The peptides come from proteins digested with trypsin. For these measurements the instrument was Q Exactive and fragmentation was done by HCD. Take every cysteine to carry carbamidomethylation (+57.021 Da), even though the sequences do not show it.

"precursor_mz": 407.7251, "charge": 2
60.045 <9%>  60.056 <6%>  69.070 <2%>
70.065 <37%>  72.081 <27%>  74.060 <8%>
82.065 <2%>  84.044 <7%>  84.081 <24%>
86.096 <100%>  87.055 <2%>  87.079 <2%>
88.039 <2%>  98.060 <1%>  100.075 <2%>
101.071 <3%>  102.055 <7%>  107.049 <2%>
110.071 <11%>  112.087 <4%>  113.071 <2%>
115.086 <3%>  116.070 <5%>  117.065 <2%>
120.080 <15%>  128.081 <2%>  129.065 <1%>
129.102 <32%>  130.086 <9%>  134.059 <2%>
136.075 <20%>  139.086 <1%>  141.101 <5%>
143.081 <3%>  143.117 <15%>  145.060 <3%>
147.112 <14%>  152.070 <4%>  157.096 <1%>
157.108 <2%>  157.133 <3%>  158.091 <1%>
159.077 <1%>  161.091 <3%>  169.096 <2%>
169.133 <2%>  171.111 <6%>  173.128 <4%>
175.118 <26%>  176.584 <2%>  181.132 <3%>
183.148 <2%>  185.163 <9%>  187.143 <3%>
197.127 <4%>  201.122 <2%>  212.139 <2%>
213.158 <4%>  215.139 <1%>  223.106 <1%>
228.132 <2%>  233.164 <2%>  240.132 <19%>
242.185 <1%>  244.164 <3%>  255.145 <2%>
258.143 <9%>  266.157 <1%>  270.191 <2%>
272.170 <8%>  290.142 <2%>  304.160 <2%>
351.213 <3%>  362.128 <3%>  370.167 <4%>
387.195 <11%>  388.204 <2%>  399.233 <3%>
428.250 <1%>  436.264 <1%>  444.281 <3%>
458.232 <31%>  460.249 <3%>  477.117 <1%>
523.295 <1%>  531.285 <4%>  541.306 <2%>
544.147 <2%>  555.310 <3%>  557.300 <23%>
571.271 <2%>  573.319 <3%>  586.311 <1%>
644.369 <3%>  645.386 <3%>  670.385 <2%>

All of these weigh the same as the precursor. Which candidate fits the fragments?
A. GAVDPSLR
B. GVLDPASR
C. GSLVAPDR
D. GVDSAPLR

(C)

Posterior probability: 0.99
Fragment annotation: 60.045: imm(S), 70.065: imm(P), 72.081: imm(V), 86.096: imm(L/I), 88.039: imm(D), 112.087: imm(R-NH3), 117.065: a2, 141.101: int. AP-CO, 143.117: int. VA-CO, 145.060: b2, 157.108: y1-H2O, 158.091: y1-NH3, 169.096: int. AP, 171.111: int. VA, 173.128: int. SL-CO, 175.118: y1, 185.163: int. LV-CO, 201.122: int. SL, 213.158: int. LV, 240.132: b3-H2O, 258.143: b3, 290.142: y2, 370.167: y3-NH3, 387.195: y3, 428.250: b5, 458.232: y4, 557.300: y5, 670.385: y6